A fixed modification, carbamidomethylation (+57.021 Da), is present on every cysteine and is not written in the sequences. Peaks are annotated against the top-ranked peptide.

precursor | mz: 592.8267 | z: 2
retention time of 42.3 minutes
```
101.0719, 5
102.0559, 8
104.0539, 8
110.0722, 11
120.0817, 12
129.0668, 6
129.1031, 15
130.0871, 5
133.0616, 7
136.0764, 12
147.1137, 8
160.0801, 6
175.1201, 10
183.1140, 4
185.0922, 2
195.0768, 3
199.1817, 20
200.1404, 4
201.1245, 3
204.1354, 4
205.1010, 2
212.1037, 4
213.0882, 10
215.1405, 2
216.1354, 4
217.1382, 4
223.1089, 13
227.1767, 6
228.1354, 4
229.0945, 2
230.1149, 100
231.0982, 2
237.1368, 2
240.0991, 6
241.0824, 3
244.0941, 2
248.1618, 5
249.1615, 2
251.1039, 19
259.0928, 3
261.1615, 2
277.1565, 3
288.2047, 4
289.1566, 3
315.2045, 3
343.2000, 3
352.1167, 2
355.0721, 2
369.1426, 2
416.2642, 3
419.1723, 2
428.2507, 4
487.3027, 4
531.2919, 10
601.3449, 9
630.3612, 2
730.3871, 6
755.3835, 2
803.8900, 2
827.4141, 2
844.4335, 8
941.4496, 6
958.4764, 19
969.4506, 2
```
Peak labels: {"199.1817": "a(2)+", "958.4764": "y(8)+", "175.1201": "y(1)+", "601.3449": "y(5)+", "102.0559": "E immonium", "844.4335": "y(7)+", "227.1767": "b(2)+", "941.4496": "y(8)-NH3+", "730.3871": "y(6)+", "101.0719": "Q immonium", "487.3027": "y(4)+", "288.2047": "y(2)+", "416.2642": "y(3)+"}
Sequence: LLNNENAQLR 99%
Mods: none
Error: +6.7 ppm
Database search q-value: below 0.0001
Protein: Replication factor C subunit 2 (RFC2, A0A1D8PQP2)
Location: 190-199
Residues whose order the peaks leave open: none

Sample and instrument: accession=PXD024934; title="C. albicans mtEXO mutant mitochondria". The origin of the sample is Candida albicans. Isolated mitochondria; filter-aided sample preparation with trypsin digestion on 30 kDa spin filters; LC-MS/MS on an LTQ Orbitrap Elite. Sample details: material: isolated mitochondria; extract: FASP trypsin digest. Digestion protease: trypsin. The measurements used LTQ Orbitrap Elite as the mass spectrometer and HCD for fragmentation.